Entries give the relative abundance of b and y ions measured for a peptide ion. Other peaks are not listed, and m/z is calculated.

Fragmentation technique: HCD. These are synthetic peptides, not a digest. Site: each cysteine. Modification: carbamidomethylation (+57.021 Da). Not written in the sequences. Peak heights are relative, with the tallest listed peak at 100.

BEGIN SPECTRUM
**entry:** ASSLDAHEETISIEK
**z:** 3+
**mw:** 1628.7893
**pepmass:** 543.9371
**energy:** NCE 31
mass  int  Annotation
147.113  21  y(1)
159.076  37  b(2)
246.108  2  b(3)
276.155  25  y(2)
295.181  1  y(5)^2+
389.239  8  y(3)
474.219  1  b(5)
476.271  24  y(4)
543.277  41  y(9)^2+
578.796  36  y(10)^2+
589.356  7  y(5)
636.309  73  y(11)^2+
690.403  9  y(6)
692.851  45  y(12)^2+
736.367  100  y(13)^2+
779.883  50  y(14)^2+
819.446  15  y(7)
948.488  28  y(8)
1085.547  12  y(9)
1156.584  4  y(10)
1271.611  5  y(11)
END SPECTRUM

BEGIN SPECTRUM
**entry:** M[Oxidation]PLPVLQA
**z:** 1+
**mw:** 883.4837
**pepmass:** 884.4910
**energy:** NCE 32
mass  int  Annotation
218.114  11  y(2)
245.095  59  b(2)
331.198  24  y(3)
358.180  76  b(3)
430.266  2  y(4)
455.232  6  b(4)
527.319  100  y(5)
554.301  25  b(5)
640.403  8  y(6)
667.385  12  b(6)
737.456  4  y(7)
795.443  5  b(7)
END SPECTRUM

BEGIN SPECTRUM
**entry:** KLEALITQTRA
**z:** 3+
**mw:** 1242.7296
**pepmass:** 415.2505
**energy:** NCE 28
mass  int  Annotation
238.135  2  y(4)^2+
242.186  2  b(2)
246.156  2  y(2)
288.659  16  y(5)^2+
347.204  28  y(3)
371.229  3  b(3)
385.245  4  b(7)^2+
442.266  18  b(4)
475.262  53  y(4)
555.350  90  b(5)
576.310  100  y(5)
668.434  26  b(6)
689.394  8  y(6)
769.482  1  b(7)
END SPECTRUM

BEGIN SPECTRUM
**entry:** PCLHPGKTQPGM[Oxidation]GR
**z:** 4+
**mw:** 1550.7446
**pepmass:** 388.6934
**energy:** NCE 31
mass  int  Annotation
175.119  11  y(1)
232.140  28  y(2)
254.620  38  b(4)^2+
258.091  62  b(2)
267.129  48  y(5)^2+
303.147  3  b(5)^2+
331.658  5  b(6)^2+
348.847  20  y(10)^3+
371.175  48  b(3)
372.859  3  b(10)^3+
379.176  23  y(3)
394.533  5  y(11)^3+
395.705  5  b(7)^2+
432.228  6  y(12)^3+
436.197  50  y(4)
445.729  5  y(8)^2+
446.229  5  b(8)^2+
474.240  12  y(9)^2+
485.571  8  y(13)^3+
508.234  47  b(4)
510.258  6  b(9)^2+
522.766  25  y(10)^2+
533.250  100  y(5)
591.296  3  y(11)^2+
661.309  6  y(6)
662.308  8  b(6)
762.356  12  y(7)
END SPECTRUM

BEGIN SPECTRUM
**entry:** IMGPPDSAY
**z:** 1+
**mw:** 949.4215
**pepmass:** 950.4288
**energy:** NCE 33
mass  int  Annotation
182.081  2  y(1)
245.132  3  b(2)
302.153  8  b(3)
399.206  3  b(4)
552.230  19  y(5)
611.286  1  b(6)
649.283  100  y(6)
698.318  3  b(7)
706.304  29  y(7)
769.355  5  b(8)
837.345  3  y(8)
END SPECTRUM

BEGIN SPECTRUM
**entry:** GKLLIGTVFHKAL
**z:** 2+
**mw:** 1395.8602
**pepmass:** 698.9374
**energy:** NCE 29
mass  int  Annotation
132.102  8  y(1)
186.124  84  b(2)
299.208  65  b(3)
331.234  44  y(3)
412.292  97  b(4)
468.293  30  y(4)
493.295  5  y(9)^2+
525.376  56  b(5)
533.824  4  b(10)^2+
549.837  5  y(10)^2+
582.397  8  b(6)
597.872  46  b(11)^2+
606.379  20  y(11)^2+
615.361  23  y(5)
633.390  51  b(12)^2+
683.445  5  b(7)
714.430  7  y(6)
782.513  5  b(8)
815.477  11  y(7)
872.499  100  y(8)
929.582  5  b(9)
985.583  73  y(9)
1066.641  18  b(10)
1098.667  50  y(10)
1211.751  22  y(11)
END SPECTRUM

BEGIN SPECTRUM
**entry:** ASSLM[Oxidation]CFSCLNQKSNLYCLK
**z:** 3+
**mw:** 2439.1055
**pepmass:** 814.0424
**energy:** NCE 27
mass  int  Annotation
147.113  7  y(1)
159.076  7  b(2)
246.108  6  b(3)
260.197  7  y(2)
359.193  4  b(4)
420.228  12  y(3)
506.228  4  b(5)
513.276  3  y(8)^2+
577.305  2  y(9)^2+
583.291  11  y(4)
634.327  9  y(10)^2+
666.259  2  b(6)
690.869  6  y(11)^2+
696.375  4  y(5)
770.884  15  y(12)^2+
810.418  6  y(6)
814.400  100  y(13)^2+
887.934  43  y(14)^2+
897.450  24  y(7)
967.950  96  y(15)^2+
1025.545  11  y(8)
1041.467  63  y(16)^2+
1098.009  12  y(17)^2+
1141.526  13  y(18)^2+
1153.603  4  y(9)
1267.646  8  y(10)
1380.730  3  y(11)
1540.761  2  y(12)
1627.793  4  y(13)
END SPECTRUM

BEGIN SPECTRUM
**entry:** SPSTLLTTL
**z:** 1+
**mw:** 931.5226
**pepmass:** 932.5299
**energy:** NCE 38
mass  int  Annotation
132.102  4  y(1)
185.092  100  b(2)
233.150  18  y(2)
272.124  31  b(3)
334.197  4  y(3)
373.172  65  b(4)
486.256  49  b(5)
599.340  9  b(6)
END SPECTRUM

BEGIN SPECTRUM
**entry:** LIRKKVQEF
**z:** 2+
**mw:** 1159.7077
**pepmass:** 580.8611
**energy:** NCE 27
mass  int  Annotation
166.086  8  y(1)
295.129  3  y(2)
369.771  2  b(6)^2+
383.277  4  b(3)
423.187  7  y(3)
433.800  25  b(7)^2+
467.777  3  y(7)^2+
498.322  100  b(8)^2+
511.371  6  b(4)
639.466  12  b(5)
738.535  20  b(6)
778.446  5  y(6)
866.593  14  b(7)
934.547  3  y(7)
END SPECTRUM

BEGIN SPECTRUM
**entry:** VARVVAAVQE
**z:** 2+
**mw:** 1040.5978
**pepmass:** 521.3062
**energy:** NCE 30
mass  int  Annotation
148.060  18  y(1)
171.113  4  b(2)
276.119  27  y(2)
298.698  2  b(6)^2+
327.214  2  b(3)
334.216  14  b(7)^2+
375.187  4  y(3)
383.750  8  b(8)^2+
426.282  3  b(4)
517.262  1  y(5)
525.351  10  b(5)
596.388  16  b(6)
667.425  100  b(7)
766.493  98  b(8)
894.552  20  b(9)
END SPECTRUM

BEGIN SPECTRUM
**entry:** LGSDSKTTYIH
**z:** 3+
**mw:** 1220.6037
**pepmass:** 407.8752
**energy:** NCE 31
mass  int  Annotation
156.077  100  y(1)
171.113  7  b(2)
269.161  7  y(2)
345.177  2  b(7)^2+
381.711  2  y(6)^2+
425.227  8  y(7)^2+
432.224  3  y(3)
482.740  3  y(8)^2+
526.256  4  y(9)^2+
533.272  5  y(4)
554.767  17  y(10)^2+
634.320  11  y(5)
689.346  2  b(7)
762.414  2  y(6)
849.446  2  y(7)
953.457  4  b(9)
END SPECTRUM

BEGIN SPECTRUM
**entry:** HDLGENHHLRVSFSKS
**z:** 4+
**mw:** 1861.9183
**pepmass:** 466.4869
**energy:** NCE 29
mass  int  Annotation
106.050  100  y(1)
234.145  12  y(2)
253.093  79  b(2)
321.177  6  y(3)
354.201  18  y(9)^3+
366.177  12  b(3)
399.888  29  y(10)^3+
402.175  18  b(7)^2+
403.867  15  b(10)^3+
405.727  6  y(7)^2+
423.199  18  b(4)
437.902  26  y(11)^3+
465.901  26  b(12)^3+
470.705  12  b(8)^2+
499.923  15  y(13)^3+
514.924  32  b(13)^3+
530.799  88  y(9)^2+
537.618  38  y(14)^3+
543.934  79  b(14)^3+
552.241  32  b(5)
575.960  47  y(15)^3+
586.633  62  b(15)^3+
599.328  21  y(10)^2+
656.349  6  y(11)^2+
666.284  38  b(6)
698.347  15  b(12)^2+
749.381  21  y(13)^2+
771.882  12  b(13)^2+
803.343  18  b(7)
810.447  6  y(7)
815.398  12  b(14)^2+
END SPECTRUM

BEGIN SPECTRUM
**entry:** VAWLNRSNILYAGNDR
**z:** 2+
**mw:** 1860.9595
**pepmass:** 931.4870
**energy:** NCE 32
mass  int  Annotation
171.113  4  b(2)
175.119  100  y(1)
290.146  4  y(2)
357.192  23  b(3)
461.210  15  y(4)
470.276  5  b(4)
471.251  5  b(8)^2+
532.247  19  y(5)
584.319  4  b(5)
639.831  8  y(11)^2+
695.311  22  y(6)
740.420  10  b(6)
808.395  28  y(7)
846.434  11  y(14)^2+
881.953  4  y(15)^2+
921.479  8  y(8)
941.495  10  b(8)
1035.522  9  y(9)
1054.579  17  b(9)
1122.554  29  y(10)
1167.663  23  b(10)
1330.727  15  b(11)
1401.764  11  b(12)
1687.855  55  b(15)
END SPECTRUM

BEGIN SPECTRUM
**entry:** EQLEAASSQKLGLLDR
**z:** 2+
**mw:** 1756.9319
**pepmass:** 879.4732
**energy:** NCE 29
mass  int  Annotation
175.119  38  y(1)
258.108  64  b(2)
290.146  8  y(2)
371.193  27  b(3)
403.230  20  y(3)
500.235  15  b(4)
516.314  8  y(4)
558.822  9  y(10)^2+
571.272  15  b(5)
573.336  53  y(5)
594.341  10  y(11)^2+
629.859  29  y(12)^2+
642.309  14  b(6)
686.420  35  y(6)
694.381  29  y(13)^2+
729.341  6  b(7)
750.923  72  y(14)^2+
814.515  23  y(7)
814.952  20  y(15)^2+
942.573  21  y(8)
1029.605  48  y(9)
1072.527  3  b(10)
1116.637  100  y(10)
1185.611  17  b(11)
1187.674  85  y(11)
1242.632  4  b(12)
1258.711  94  y(12)
1355.717  5  b(13)
1387.754  60  y(13)
1500.838  37  y(14)
1583.828  11  b(15)
END SPECTRUM